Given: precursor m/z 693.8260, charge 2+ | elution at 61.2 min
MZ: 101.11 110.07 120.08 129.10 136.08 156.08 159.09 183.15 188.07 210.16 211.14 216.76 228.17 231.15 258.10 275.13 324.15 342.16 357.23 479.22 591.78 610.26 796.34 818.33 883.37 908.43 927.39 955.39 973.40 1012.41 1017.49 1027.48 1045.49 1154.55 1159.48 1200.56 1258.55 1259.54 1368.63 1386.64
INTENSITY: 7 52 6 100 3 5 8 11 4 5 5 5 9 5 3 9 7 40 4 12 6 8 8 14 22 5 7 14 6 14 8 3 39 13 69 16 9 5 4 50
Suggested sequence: KVFESWMHHW (0.99)
Modifications: none | Molecular formula: C67H87N17O14S | Monoisotopic mass: 1385.6339 Da | Error: +2.5 ppm | Bonds covered: 9 of 9 | Neutral mass: 1385.637 Da | Stretches of unproven order: none
Ion assignments: 101.11: a1; 110.07: immonium H; 120.08: immonium F; 159.09: immonium W; 210.16: b2-H2O; 211.14: b2-NH3; 228.17: b2; 275.13: int(HH); 324.15: y2-H2O; 342.16: y2; 357.23: b3-H2O; 479.22: y3; 591.78: b9++; 610.26: y4; 796.34: y5; 883.37: y6; 908.43: b7; 1012.41: y7; 1027.48: b8-H2O; 1045.49: b8; 1159.48: y8; 1258.55: y9; 1386.64: p

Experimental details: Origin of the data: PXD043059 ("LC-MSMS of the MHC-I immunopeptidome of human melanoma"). Species: Homo sapiens. A protease was not used on the sample before the peptides were measured. Data acquired on orbitrap.